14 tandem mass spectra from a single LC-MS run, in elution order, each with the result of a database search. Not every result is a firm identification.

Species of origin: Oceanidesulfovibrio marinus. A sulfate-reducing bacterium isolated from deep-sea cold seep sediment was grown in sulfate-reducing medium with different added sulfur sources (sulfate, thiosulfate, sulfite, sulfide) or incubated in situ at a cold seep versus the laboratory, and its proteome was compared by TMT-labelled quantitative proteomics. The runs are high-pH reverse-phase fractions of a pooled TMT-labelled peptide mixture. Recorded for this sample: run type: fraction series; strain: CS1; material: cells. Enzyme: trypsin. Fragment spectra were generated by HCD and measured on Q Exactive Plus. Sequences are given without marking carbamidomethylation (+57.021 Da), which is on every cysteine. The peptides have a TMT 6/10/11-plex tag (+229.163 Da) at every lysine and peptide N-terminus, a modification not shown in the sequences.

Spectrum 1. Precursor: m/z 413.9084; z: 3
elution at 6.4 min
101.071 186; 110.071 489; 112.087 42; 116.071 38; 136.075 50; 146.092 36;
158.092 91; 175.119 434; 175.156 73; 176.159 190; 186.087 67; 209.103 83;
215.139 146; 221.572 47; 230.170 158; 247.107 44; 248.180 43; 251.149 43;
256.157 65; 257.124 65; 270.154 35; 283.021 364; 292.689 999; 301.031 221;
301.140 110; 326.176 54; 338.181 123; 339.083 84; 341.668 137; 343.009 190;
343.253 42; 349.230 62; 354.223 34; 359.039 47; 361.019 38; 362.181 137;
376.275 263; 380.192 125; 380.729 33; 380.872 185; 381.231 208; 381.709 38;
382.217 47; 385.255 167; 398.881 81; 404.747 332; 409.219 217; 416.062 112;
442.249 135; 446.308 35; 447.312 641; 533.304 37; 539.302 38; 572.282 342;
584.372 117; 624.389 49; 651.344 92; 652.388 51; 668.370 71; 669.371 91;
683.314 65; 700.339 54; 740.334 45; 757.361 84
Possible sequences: no reliable match

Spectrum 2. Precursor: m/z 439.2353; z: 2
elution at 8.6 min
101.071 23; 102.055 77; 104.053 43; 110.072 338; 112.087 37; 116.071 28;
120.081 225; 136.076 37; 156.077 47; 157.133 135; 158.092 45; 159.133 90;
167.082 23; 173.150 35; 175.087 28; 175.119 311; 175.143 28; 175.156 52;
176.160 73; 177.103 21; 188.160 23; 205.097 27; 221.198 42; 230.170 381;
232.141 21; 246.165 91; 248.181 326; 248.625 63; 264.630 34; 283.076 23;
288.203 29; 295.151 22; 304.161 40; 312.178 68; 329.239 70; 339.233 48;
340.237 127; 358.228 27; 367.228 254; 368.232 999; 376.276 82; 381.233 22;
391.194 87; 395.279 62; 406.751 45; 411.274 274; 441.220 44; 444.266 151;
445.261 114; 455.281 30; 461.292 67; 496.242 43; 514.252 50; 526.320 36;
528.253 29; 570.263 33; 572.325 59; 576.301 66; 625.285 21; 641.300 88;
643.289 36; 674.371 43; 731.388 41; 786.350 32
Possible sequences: no confident match

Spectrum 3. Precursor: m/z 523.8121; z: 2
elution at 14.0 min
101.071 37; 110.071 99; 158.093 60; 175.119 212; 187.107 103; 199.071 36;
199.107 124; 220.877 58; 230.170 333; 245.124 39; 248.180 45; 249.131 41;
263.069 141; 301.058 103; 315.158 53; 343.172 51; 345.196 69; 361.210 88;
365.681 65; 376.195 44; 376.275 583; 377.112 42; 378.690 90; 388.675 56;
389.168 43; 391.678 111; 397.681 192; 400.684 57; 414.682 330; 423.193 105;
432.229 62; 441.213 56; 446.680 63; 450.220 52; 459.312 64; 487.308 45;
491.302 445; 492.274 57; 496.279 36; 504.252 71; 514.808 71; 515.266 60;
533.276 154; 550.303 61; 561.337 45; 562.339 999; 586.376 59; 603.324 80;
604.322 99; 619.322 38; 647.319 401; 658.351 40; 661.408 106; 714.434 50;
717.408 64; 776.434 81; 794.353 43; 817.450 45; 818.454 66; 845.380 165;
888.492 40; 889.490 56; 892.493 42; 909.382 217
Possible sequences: {"SGLVQASR": "fair"}
Explained peaks: 175.119 = y1 +R, 487.308 = b3 +SGL, 586.376 = b4 +V, 714.434 = b5 +Q, 158.093 = y1-NH3, 245.124 = y2-NH3, 459.312 = a3, 514.808 = precursor-H2O++, 101.071 = Q immonium, 230.170 = cleaved tag
Likely interfering peptide: DSTNM[Oxidation]DVADK (3+, m/z 523.93): 376.275 = y1, 432.229 = b2, 491.302 = y2, 533.276 = b3, 562.339 = y3, 647.319 = b4, 661.408 = y4, 776.434 = y5, 794.353 = b5, 909.382 = b6

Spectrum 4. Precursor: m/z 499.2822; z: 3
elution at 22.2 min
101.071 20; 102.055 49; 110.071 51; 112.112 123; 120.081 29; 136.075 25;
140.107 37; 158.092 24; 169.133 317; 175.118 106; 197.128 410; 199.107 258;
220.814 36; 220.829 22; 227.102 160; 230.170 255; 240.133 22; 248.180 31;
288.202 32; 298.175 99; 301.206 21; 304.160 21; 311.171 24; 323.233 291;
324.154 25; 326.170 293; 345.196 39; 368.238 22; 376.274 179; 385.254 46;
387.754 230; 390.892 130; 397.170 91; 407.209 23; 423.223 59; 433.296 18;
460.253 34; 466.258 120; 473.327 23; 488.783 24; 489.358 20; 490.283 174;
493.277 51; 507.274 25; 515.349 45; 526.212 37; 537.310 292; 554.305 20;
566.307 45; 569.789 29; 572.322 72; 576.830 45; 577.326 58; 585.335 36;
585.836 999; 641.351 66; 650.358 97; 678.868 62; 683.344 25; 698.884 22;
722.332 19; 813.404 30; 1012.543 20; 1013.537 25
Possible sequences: no confident match

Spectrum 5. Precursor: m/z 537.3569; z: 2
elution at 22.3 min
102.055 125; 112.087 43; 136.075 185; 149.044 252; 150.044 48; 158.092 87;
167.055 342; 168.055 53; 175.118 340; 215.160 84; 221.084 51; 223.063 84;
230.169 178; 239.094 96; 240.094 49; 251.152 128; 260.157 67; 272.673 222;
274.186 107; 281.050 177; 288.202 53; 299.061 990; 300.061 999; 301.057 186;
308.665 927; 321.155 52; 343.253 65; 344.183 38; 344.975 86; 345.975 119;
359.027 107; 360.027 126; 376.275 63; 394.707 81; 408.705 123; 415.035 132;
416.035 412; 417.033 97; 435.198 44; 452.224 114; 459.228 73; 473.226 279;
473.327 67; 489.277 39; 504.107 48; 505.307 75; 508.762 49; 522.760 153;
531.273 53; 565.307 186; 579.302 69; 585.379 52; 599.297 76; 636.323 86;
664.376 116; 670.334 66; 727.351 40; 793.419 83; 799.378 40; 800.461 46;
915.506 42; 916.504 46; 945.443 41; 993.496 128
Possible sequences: unknown
A peptide near this m/z would explain some peaks: RDDAEEVLNYR (3+, m/z 536.94): 175.118 = y1, 452.224 = y3, 565.307 = y4, 664.376 = y5, 793.419 = y6, 945.443 = b6, 993.496 = y8

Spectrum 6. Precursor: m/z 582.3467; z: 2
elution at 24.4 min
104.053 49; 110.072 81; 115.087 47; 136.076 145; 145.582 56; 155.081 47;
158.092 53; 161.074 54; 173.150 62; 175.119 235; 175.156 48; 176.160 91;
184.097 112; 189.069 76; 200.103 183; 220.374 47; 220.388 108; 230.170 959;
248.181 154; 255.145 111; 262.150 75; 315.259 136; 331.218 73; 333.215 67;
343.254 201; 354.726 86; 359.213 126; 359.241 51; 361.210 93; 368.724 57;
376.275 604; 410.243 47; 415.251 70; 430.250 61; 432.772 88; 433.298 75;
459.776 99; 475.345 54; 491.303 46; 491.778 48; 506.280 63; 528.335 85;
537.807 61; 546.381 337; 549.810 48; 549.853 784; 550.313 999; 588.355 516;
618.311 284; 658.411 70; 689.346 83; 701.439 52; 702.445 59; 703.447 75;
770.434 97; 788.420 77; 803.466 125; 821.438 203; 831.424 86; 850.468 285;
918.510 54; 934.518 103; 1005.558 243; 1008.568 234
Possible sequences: {"EAGMLGK": "fair"}
Explained peaks: 376.275 = y1 +K, 433.298 = y2 +G, 546.381 = y3 +L, 359.213 = b1 +E, 430.250 = b2 +A, 618.311 = b4 +GM, 788.420 = b6 +LG, 331.218 = a1, 104.053 = M immonium, 230.170 = cleaved tag

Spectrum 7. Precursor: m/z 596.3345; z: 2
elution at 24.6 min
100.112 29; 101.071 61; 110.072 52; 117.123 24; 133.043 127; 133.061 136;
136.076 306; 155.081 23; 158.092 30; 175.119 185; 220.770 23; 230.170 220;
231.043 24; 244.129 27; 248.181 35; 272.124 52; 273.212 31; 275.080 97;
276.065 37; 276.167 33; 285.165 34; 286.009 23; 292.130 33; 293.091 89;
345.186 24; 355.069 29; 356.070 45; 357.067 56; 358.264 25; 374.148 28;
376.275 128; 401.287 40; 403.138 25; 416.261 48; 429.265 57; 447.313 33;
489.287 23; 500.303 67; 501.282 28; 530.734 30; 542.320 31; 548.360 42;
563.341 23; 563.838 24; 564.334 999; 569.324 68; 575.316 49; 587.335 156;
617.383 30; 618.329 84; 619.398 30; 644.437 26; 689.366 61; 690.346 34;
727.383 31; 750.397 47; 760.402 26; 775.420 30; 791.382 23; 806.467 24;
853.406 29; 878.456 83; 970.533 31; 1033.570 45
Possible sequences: no peptide assigned

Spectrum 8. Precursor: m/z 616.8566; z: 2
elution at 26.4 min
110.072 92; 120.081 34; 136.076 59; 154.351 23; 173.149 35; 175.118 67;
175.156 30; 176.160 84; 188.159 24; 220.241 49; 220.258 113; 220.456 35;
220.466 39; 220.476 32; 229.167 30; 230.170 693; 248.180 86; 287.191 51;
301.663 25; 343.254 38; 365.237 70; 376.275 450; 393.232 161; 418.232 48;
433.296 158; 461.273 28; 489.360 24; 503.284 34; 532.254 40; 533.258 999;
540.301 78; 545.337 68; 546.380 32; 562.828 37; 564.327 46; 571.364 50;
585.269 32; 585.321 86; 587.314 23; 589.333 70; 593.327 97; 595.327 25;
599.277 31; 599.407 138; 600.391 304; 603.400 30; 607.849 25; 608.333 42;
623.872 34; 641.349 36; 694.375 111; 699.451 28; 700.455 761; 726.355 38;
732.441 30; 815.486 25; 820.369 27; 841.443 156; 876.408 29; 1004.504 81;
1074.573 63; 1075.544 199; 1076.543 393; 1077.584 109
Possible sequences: {"GMDPGLGK": "firm"}
Explained intensity: 47% | Bond coverage: 7 of 7 | Residues whose order the peaks leave open: none
Explained peaks: 376.275 = y1 +K, 433.296 = y2 +G, 546.380 = y3 +L, 603.400 = y4 +G, 700.455 = y5 +P, 815.486 = y6 +D, 287.191 = b1 +G, 418.232 = b2 +M, 533.258 = b3 +D, 607.849 = precursor-H2O++, 230.170 = cleaved tag

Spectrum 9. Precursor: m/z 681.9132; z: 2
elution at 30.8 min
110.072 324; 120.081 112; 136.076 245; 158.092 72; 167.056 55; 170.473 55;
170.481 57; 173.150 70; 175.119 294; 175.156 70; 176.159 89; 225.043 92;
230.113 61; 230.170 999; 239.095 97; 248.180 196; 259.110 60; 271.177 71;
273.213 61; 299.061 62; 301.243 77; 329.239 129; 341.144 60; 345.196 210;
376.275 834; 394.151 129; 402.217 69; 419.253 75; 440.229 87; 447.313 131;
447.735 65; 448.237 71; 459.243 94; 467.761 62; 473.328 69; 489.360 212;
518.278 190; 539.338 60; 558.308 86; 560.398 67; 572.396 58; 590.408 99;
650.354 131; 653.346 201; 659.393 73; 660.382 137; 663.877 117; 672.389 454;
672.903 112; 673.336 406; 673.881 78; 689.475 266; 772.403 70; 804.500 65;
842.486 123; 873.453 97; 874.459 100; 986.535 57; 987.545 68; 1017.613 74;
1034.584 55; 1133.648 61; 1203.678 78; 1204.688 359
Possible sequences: {"DGGVDVTLK picked at isotope +1": "good"}
Explained intensity: 42% | Bond coverage: 8 of 8 | Residues whose order the peaks leave open: none
Explained peaks: 376.275 = y1 +K, 489.360 = y2 +L, 590.408 = y3 +T, 689.475 = y4 +V, 804.500 = y5 +D, 1017.613 = y8 +GGV, 345.196 = b1 +D, 402.217 = b2 +G, 459.243 = b3 +G, 558.308 = b4 +V, 673.336 = b5 +D, 772.403 = b6 +V, 873.453 = b7 +T, 986.535 = b8 +L, 572.396 = y3-H2O, 230.170 = cleaved tag, 874.459 = b7 iso1, 987.545 = b8 iso1

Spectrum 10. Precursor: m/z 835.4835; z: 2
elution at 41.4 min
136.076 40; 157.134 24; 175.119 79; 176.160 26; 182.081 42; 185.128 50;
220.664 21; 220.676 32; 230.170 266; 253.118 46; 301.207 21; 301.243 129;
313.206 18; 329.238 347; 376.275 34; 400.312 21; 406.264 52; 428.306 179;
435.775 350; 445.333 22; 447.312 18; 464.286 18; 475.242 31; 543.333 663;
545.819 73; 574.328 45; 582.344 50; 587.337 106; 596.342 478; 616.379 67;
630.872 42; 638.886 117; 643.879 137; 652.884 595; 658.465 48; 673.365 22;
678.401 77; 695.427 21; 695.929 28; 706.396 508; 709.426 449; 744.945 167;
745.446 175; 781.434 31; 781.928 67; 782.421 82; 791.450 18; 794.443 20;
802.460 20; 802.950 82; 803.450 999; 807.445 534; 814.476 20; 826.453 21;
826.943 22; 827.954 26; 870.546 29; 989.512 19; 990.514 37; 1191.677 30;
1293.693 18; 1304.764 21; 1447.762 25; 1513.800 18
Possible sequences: unknown

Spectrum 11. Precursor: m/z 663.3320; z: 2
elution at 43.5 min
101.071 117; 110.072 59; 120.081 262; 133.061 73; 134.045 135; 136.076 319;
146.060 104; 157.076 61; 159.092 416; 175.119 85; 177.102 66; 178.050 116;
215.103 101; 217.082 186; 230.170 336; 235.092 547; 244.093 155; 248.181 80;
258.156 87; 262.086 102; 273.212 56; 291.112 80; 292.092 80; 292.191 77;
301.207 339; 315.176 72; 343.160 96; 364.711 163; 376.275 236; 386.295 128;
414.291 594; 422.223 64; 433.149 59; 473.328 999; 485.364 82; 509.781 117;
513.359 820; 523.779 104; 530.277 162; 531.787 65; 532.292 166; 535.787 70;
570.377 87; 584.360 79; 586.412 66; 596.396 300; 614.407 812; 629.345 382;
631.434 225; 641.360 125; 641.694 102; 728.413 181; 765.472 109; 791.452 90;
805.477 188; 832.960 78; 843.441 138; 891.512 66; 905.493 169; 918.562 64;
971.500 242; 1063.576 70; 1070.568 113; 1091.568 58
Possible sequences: unidentified

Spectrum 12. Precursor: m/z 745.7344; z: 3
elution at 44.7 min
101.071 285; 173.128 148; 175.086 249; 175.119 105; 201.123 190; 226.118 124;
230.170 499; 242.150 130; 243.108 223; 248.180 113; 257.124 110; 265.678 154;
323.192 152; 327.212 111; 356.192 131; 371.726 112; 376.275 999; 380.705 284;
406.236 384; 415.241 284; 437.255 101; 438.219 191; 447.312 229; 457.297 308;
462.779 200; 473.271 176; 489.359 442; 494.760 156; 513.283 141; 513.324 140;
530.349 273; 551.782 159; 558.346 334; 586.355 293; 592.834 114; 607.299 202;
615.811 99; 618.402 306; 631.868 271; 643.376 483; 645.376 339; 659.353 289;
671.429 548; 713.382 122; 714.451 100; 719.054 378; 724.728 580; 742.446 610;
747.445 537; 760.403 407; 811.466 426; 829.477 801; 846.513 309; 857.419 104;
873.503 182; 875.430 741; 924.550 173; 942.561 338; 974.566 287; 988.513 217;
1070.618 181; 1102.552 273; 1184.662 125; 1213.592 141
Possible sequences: unidentified

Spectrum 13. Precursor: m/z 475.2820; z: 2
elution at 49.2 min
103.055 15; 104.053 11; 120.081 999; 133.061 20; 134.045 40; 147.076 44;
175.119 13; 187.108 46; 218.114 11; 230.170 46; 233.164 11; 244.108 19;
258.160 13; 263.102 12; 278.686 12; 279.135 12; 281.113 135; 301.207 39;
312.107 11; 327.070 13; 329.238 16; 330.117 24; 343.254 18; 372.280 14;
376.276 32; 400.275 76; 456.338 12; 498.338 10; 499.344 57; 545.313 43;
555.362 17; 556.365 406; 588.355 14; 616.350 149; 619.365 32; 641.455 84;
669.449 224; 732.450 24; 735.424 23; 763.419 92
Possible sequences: no confident match

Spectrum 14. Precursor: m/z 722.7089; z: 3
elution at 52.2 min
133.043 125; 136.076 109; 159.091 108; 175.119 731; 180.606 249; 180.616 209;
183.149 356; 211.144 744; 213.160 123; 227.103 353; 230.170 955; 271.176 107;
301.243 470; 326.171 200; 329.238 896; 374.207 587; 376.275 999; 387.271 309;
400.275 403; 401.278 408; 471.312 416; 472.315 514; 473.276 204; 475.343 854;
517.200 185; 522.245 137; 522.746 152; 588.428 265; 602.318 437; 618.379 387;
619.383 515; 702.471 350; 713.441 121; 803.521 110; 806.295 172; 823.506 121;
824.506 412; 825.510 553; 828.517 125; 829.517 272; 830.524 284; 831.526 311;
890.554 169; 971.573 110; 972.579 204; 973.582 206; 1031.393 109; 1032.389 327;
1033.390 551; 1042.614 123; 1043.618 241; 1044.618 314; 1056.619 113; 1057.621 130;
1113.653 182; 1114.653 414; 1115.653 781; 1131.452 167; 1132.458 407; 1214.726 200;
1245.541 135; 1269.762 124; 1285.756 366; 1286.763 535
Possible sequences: unidentified